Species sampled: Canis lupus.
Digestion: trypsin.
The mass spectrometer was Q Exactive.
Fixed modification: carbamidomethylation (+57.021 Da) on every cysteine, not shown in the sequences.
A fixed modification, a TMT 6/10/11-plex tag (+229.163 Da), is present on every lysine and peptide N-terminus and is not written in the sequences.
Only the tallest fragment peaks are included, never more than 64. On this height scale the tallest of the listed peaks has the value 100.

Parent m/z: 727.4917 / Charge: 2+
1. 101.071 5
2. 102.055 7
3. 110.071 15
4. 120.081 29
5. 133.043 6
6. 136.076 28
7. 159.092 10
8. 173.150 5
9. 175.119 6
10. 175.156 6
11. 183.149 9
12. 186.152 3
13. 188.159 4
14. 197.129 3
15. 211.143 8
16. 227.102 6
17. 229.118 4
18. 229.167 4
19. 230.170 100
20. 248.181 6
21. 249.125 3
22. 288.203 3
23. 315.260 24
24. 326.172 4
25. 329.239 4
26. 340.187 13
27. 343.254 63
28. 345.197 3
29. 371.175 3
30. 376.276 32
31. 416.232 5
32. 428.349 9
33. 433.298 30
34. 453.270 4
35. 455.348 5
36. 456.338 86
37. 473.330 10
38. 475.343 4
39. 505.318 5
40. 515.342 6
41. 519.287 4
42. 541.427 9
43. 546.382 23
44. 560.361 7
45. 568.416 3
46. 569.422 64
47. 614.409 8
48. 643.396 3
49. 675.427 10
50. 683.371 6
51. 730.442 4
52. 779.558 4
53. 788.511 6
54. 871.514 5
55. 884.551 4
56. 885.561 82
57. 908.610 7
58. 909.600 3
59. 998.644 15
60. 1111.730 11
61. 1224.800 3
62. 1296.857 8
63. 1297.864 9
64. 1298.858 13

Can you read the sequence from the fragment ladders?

A precursor at m/z 727.4917 with charge 2+ means a neutral mass of 1452.969 Da.

Take water plus a proton (19.018) as the start and read the y series from the C-terminus:
y1 376.276: +357.258 = K(+229.16)
y2 433.298: +57.022 = G
y3 546.382: +113.084 = L/I
y4 675.427: +129.045 = E
y5 788.511: +113.084 = L/I
y6 885.561: +97.050 = P
y7 998.644: +113.083 = L/I
y8 1111.730: +113.086 = L/I
From: last y ion; to: whole peptide (MH+); difference: 342.25 = L/I with the terminal +229.16

From the N-terminus, the b series, with one proton (1.007) as its origin:
b1 343.254: +342.247 = L/I with the terminal +229.16
b2 456.338: +113.084 = L/I
b3 569.422: +113.084 = L/I
b5 779.558: +210.136 = a gap consistent with L/I + P
b6 908.610: +129.052 = E
Difference between MH+ less water and the last b ion: 527.36 = a gap that this step does not resolve

LLLPLEIGK matches; calculated mass 1452.969 Da. The masses do not tell L from I, so that choice is not read from the ladders.

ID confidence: 99%
Fragment assignments: 376.276 -> y1, 433.298 -> y2, 546.382 -> y3, 675.427 -> y4, 788.511 -> y5, 885.561 -> y6, 998.644 -> y7, 1111.730 -> y8, 343.254 -> b1, 456.338 -> b2, 569.422 -> b3, 779.558 -> b5, 908.610 -> b6, 315.260 -> a1, 541.427 -> a3, 183.149 -> int. LP-CO, 211.143 -> int. LP, 340.187 -> int. PLE, 453.270 -> int. LPLE, 102.055 -> imm(E), 230.170 -> whole tag